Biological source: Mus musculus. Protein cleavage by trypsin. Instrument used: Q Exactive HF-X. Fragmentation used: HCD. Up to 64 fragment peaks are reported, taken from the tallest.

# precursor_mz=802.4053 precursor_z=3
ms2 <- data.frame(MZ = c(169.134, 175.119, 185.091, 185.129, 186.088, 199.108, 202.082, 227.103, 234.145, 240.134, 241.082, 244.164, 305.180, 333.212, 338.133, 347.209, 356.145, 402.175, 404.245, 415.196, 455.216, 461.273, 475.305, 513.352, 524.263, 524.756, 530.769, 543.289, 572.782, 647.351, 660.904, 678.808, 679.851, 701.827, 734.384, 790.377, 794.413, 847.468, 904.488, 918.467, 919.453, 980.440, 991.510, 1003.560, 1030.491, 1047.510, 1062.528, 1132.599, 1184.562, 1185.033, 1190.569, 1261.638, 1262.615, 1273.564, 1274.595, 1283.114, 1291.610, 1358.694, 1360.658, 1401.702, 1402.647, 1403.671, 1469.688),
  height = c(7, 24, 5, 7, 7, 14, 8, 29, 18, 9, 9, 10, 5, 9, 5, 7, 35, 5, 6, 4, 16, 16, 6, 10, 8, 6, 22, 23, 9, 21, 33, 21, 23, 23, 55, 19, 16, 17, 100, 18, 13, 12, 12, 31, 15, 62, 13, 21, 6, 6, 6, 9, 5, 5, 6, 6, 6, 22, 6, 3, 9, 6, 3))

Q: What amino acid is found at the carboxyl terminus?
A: Lysine, written K.

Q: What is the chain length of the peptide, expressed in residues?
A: Residues: 22.

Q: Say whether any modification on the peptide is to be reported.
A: No modification to report.

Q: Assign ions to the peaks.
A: int(GQ) = 186.088, int(EP-CO) = 199.108, int(EP) = 227.103, y2 = 234.145, y3 = 333.212, int(EPE-H2O) = 338.133, b3 = 347.209, int(EPE) = 356.145, int(SWGA) = 402.175, int(PEEV) = 455.216, y5 = 461.273, b4 = 475.305, b9(2+) = 524.263, b10(2+) = 572.782, y6 = 647.351, y13(2+) = 679.851, b12(2+) = 701.827, y7 = 734.384, y8 = 847.468, y9 = 904.488, b8 = 918.467, y10 = 1003.560, b9-NH3 = 1030.491, b9 = 1047.510, y11 = 1132.599, y12 = 1261.638, y13 = 1358.694, b12 = 1402.647

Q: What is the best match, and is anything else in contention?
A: KAFKEEGQEPEEVGISWGAVSK
Reliability: very high

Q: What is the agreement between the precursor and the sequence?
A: Taking 802.4043 as the calculated m/z, the error equals +1.3 ppm.